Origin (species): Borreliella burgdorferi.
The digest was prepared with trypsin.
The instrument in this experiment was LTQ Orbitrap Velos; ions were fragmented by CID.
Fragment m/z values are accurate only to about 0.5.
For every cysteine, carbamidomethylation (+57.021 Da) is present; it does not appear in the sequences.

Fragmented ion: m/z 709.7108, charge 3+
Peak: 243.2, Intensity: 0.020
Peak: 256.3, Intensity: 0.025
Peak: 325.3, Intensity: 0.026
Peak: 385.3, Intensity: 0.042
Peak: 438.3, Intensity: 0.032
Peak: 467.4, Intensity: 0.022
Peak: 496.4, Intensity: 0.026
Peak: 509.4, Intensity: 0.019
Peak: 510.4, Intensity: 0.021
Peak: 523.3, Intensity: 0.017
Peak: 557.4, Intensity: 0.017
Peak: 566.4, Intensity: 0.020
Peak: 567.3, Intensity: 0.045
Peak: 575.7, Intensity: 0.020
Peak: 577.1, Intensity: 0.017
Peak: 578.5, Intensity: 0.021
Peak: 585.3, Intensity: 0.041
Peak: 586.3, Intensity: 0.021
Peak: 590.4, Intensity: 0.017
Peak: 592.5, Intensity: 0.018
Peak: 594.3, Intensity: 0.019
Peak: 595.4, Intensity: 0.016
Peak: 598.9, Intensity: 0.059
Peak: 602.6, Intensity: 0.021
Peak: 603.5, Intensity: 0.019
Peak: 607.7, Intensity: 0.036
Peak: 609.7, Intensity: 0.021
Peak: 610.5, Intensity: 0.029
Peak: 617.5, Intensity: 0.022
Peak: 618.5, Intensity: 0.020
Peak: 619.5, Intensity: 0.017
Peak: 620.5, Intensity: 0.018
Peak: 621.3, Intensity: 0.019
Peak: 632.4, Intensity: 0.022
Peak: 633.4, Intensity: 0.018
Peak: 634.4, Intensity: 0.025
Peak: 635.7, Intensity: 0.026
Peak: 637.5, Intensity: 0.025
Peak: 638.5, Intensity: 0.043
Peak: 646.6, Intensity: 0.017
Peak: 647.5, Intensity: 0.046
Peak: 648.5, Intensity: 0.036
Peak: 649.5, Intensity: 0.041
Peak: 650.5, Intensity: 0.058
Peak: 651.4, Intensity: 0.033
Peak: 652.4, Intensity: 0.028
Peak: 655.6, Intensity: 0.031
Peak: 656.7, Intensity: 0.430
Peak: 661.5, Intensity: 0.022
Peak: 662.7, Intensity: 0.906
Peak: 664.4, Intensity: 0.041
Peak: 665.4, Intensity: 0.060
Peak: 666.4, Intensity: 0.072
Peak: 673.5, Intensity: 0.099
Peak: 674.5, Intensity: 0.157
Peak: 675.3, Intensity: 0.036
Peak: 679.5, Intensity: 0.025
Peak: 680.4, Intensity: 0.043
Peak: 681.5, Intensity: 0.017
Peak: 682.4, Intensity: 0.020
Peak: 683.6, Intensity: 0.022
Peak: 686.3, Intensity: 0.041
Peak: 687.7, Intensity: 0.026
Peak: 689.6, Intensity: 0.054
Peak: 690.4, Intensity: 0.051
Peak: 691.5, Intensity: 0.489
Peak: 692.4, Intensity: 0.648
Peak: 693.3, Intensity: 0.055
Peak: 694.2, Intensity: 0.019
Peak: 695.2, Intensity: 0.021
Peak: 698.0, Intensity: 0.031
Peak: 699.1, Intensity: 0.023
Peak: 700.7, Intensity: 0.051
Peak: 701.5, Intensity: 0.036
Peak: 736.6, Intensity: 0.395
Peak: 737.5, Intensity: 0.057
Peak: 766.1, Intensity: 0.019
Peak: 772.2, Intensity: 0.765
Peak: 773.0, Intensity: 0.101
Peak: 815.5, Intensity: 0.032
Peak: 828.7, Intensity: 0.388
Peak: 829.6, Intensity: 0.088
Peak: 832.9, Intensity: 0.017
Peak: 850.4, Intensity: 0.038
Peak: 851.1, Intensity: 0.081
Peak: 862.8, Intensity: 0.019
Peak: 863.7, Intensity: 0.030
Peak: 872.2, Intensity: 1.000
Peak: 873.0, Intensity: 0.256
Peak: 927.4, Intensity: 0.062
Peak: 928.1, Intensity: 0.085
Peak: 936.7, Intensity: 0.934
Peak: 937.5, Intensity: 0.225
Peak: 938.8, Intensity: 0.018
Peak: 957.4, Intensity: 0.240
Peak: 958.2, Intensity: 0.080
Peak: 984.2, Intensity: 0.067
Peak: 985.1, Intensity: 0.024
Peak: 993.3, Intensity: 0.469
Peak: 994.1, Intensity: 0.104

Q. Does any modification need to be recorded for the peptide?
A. None to report.

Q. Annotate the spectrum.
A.
736.6: y12++
772.2: y13++
828.7: y14++
872.2: y15++
936.7: y16++
993.3: y17++
385.3: b4
585.3: b6
662.7: y11++ or y17+++

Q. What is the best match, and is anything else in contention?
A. AALESIAFQSFDILNTMKK (confident, 99%)